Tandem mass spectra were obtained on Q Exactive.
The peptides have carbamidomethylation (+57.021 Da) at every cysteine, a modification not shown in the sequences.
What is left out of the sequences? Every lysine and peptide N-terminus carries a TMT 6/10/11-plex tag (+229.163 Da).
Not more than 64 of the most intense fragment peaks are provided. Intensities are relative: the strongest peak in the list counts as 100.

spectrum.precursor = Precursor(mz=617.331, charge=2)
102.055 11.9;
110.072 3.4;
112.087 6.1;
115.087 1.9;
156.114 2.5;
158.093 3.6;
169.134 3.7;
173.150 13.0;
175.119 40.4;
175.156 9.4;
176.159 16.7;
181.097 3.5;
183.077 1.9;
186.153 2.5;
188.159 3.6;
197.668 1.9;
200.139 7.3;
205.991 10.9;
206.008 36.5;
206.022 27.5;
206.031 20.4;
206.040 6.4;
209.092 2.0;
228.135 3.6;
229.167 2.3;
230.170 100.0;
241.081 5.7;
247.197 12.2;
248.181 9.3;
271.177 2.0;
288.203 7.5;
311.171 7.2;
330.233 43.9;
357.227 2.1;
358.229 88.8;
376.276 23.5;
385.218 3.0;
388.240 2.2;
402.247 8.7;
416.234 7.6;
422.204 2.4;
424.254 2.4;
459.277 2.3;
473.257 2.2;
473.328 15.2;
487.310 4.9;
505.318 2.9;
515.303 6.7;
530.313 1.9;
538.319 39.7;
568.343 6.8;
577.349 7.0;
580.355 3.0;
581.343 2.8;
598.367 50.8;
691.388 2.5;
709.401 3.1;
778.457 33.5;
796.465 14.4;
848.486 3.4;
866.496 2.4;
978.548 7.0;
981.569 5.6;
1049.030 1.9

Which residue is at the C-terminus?
R = arginine.

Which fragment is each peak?
| m/z | ion |
|---|---|
| 175.119 | y_1 +R |
| 288.203 | y_2 +I |
| 402.247 | y_3 +N |
| 598.367 | y_5 +PV |
| 358.229 | b_1 +Q |
| 158.093 | y_1-NH3 |
| 271.177 | y_2-NH3 |
| 385.218 | y_3-NH3 |
| 581.343 | y_5-NH3 |
| 778.457 | y_7-H3PO4 |
| 538.319 | b_3-H3PO4 |
| 848.486 | b_6-H3PO4 |
| 330.233 | a_1 |
| 568.343 | prec-H3PO4²⁺ |
| 200.139 | internal NI-CO |
| 228.135 | internal NI |
| 311.171 | internal PVN |
| 424.254 | internal PVNI |
| 112.087 | immonium R-NH3 |
| 230.170 | tag ion |

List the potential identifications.
QPT[+79.9663]PVNIR
Est. probability: 99%

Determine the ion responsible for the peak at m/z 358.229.
m/z 358.229 corresponds to b_1, i.e. the first residue (Q), charge 1+.